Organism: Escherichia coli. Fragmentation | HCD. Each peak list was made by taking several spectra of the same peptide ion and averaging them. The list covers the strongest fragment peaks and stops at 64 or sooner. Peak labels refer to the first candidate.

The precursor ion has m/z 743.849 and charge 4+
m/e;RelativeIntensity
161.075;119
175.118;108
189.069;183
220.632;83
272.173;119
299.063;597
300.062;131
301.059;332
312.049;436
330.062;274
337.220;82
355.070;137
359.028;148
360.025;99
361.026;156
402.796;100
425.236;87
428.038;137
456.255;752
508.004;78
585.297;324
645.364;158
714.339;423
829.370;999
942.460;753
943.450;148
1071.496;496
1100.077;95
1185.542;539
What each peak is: y1+ = 175.118; y2+ = 272.173; y4+ = 456.255; y5+ = 585.297; y6+ = 714.339; y7+ = 829.370; y8+ = 942.460; y8+ isotope = 943.450; y9+ = 1071.496; y10+ = 1185.542
Plausible peptides:
#1 WGEFQVSAPPDQKGM[+15.9949]LNELDEEPSPR, 75%
#2 W[+15.9949]GEFQVSAPPDQKGMLNELDEEPSPR, 15%
Protein match: Poly(A) polymerase I (pcnB, P0ABF1)